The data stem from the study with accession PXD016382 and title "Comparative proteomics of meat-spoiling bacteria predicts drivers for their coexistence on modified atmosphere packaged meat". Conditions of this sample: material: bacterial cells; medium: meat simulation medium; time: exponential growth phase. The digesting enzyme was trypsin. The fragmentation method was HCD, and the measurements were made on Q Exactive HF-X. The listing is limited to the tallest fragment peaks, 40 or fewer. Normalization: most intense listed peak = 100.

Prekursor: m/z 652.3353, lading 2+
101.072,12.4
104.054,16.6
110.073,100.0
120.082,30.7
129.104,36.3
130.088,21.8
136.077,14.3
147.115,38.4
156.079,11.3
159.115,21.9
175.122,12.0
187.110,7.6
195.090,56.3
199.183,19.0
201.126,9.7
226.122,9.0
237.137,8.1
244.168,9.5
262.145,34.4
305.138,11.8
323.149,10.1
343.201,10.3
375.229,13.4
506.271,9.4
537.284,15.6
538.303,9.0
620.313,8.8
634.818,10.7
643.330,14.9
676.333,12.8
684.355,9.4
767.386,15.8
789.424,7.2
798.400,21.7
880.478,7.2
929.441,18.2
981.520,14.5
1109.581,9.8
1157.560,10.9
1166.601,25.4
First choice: HGQTIFNMLDK (confidence 0.99)
Modified residues: none; Chemical formula: C57H90N16O17S; Monoisotopic mass: 1302.6391 Da; Bonds covered: 10 of 10; Residues the ladder does not order: none
Fragment ions:
110.073 immonium H
195.090 b2
147.115 y1
129.104 y1-H2O
262.145 y2
120.082 immonium F
1166.601 y10
130.088 y1-NH3
798.400 b7
929.441 b8
104.054 immonium M
767.386 y6
537.284 b5
643.330 precursor-H2O++
981.520 y8
375.229 y3
101.072 immonium Q
305.138 b3-H2O
1157.560 b10
343.201 int(QTI)
323.149 b3
1109.581 y9
506.271 y4
684.355 b6
620.313 y5
880.478 y7